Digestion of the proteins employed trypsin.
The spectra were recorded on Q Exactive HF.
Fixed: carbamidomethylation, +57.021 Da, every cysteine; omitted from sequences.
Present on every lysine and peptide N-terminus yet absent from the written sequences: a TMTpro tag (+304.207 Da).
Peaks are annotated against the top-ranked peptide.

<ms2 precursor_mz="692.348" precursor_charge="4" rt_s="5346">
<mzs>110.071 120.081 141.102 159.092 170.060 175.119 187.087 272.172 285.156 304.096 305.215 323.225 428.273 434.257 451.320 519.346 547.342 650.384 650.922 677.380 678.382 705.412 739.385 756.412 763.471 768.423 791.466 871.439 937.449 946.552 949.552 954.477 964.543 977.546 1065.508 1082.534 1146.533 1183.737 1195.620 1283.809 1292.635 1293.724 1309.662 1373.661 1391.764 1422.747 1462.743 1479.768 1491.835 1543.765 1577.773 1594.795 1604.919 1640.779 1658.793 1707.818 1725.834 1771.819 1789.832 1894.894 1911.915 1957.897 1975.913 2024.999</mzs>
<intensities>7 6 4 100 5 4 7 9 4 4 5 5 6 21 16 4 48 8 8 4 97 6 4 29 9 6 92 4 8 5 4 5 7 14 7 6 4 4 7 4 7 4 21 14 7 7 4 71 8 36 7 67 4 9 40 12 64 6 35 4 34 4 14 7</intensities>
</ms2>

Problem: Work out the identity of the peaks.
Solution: y1 +R (175.12) | y2 +P (272.17) | y3 +R (428.27) | y6 +AQE (756.41) | y7 +D (871.44) | y9 +QM[Oxidation] (1146.53) | y11 +NL (1373.66) | y13 +GI (1543.77) | y14 +D (1658.79) | y15 +M (1789.83) | y16 +W (1975.91) | b1 +E (434.26) | b2 +L (547.34) | b3 +M (678.38) | b4 +L (791.47) | b5 +W (977.55) | y6-17 (739.39) | y8-64 (954.48) | y9-64 (1082.53) | y10-64 (1195.62) | y11-64 (1309.66) | y12-64 (1422.75) | y13-64 (1479.77) | y14-64 (1594.80) | y14-18 (1640.78) | y15-64 (1725.83) | y15-18 (1771.82) | y16-64 (1911.92) | y16-18 (1957.90) | y17-64 (2025.00) | a2 (519.35) | a3 (650.38) | a4 (763.47) | a5 (949.55) | int GIN (285.16) | int MDG (304.10) | imm W (159.09) | whole tag (305.22)

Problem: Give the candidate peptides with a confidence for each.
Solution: ELMLWMDGINLQM[Oxidation]DAQERPR
Conf.: 0.99